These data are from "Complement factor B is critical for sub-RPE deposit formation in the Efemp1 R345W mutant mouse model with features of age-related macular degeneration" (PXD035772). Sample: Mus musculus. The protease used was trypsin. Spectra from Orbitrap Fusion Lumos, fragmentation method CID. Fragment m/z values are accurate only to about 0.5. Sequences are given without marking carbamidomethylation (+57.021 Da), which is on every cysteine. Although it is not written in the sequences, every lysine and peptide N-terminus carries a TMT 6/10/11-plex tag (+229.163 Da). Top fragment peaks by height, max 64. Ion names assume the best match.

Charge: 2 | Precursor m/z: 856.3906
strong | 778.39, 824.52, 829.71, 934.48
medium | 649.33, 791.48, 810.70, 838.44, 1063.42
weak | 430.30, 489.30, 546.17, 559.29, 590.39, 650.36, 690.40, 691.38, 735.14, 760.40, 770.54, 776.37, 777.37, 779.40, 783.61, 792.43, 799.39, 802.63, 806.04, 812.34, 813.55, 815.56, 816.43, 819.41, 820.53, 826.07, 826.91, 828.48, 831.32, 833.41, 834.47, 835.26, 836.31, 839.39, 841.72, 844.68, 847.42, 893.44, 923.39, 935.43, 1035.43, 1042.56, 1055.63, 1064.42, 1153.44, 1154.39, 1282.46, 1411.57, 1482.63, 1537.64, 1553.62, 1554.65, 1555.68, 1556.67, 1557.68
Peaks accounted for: y5 649.33 | y6 778.39 | y7 893.44 | y9 1153.44 | y10 1282.46 | y11 1411.57 | b2 430.30 | b3 559.29 | b4 690.40 | b5 819.41 | b6 934.48 | b7 1063.42 | b11 1537.64 | y6-H2O 760.40 | a5 791.48 | a7 1035.43 | parent-H2O++ 847.42 | y5 13C 650.36 | y6 13C 779.40 | b6 13C 935.43 | b7 13C 1064.42 | y9 13C 1154.39
Best hit: AEEMEDEPFTER [confident, 99%]
Theoretical neutral mass: 1710.7610 Da | Error: +3.3 ppm | Intensity explained: 38% | Cleavages seen: 8 of 11 | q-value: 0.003 | Species: Mus musculus